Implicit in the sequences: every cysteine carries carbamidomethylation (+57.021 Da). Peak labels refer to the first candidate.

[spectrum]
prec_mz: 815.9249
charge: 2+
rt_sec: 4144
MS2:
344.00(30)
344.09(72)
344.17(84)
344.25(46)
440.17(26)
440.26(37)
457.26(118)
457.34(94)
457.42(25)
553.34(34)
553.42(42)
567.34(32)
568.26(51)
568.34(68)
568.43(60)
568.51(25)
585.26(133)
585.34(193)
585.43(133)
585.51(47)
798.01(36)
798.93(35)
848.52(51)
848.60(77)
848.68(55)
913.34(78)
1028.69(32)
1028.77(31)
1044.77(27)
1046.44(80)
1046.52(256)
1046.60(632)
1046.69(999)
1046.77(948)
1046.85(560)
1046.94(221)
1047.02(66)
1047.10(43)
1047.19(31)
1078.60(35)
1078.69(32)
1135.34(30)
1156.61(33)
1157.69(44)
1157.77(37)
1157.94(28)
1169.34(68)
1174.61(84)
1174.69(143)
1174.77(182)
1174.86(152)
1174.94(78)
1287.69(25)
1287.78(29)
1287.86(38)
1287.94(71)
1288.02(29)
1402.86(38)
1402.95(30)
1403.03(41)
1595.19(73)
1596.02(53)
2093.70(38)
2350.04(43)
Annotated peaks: 344.17: b3, 440.26: b4-NH3, 457.26: b4, 553.42: y5, 567.34: b5-H2O, 568.34: b5-NH3, 585.34: b5, 848.60: y8, 1028.69: y10-H2O, 1046.69: y10, 1078.60: b10, 1156.61: y11-H2O, 1157.69: y11-NH3, 1174.77: y11, 1287.94: y12, 1403.03: y13
Rank 1: NNDLQPTPVVSFATK 0.90
Modifications: none; Calculated monoisotopic mass: 1629.8362 Da; Error: -0.6 ppm; Bonds covered: 6 of 14; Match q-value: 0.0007; From protein: Phosphoglucomutase/phosphomannomutase, C-terminal domain protein (TS59_0910, A0AAE2EHG0); Neutral mass: 1629.835 Da

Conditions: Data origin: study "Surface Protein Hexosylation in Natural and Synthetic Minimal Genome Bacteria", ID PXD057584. Species in the dataset: Mycoplasmoides genitalium G37 and Mycoplasma mycoides subsp. capri str. GM12. The study tests whether the surface protein hexosylation system, which uses hexoses cleaved from exogenous oligosaccharides, is conserved in minimal-genome mycoplasmas, including the synthetic minimal bacterium JCVI-Syn3A. Membrane-enriched proteins were digested and analysed by LC-MS/MS to find hexosylated peptides and sites. The sample: strain: JCVI-Syn3A; material: membrane-enriched cell fraction; genotype: synthetic minimal genome; medium: SP4 medium with 3 mg/mL maltose; time: stationary phase; extract: trypsin/Lys-C digest, C18 cleanup. Proteins were subjected to digestion with trypsin. Instrument used: LTQ Orbitrap Velos Pro. Fragment m/z values are accurate only to about 0.5.